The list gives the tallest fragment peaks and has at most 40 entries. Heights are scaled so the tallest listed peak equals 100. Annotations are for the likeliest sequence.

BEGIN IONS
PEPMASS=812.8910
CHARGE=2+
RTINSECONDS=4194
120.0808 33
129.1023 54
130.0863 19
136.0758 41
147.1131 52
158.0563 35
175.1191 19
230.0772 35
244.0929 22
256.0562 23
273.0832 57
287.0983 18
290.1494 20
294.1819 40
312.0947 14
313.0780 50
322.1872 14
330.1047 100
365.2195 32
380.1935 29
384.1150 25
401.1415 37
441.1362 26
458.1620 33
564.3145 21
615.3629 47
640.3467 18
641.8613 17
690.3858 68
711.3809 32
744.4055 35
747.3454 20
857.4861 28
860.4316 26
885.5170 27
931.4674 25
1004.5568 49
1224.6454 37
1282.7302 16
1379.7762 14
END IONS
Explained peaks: y(1) = 147.1131, y(2) = 294.1819, y(3) = 365.2195, y(5) = 615.3629, y(6) = 744.4055, y(7) = 857.4861, y(8) = 1004.5568, y(10) = 1224.6454, b(1) = 158.0563, b(2) = 273.0832, b(3) = 330.1047, b(4) = 401.1415, b(5) = 458.1620, y(1)-H2O = 129.1023, y(1)-NH3 = 130.0863, b(2)-NH3 = 256.0562, b(3)-H2O = 312.0947, b(3)-NH3 = 313.0780, b(4)-NH3 = 384.1150, b(5)-NH3 = 441.1362, int. N[Deamidated]GA = 244.0929, int. HLA = 322.1872, int. LEH = 380.1935, imm. F = 120.0808, imm. Y = 136.0758
ID: [Carbamyl]-NN[Deamidated]GAGYFLEHLAFK (almost certain)
Modified residues: carbamylation on the N-terminus and deamidation on N2; Calculated monoisotopic mass: 1623.7682 Da; Intensity explained: 71%; Source protein: Cytochrome b-c1 complex subunit 1, mitochondrial (UQCRC1, P31930); Residues: 86-99; Taxon: Homo sapiens; Residues whose order the peaks leave open: H10-L11

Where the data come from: Species: Homo sapiens. Sample details: clinical group: histologically normal; time: adult; material: monocytes; extract: basic reversed-phase peptide fractionation; method: basic reversed-phase fractionation, LTQ Orbitrap Elite; fraction: 19. The sample was digested using trypsin. Ions fragmented via HCD.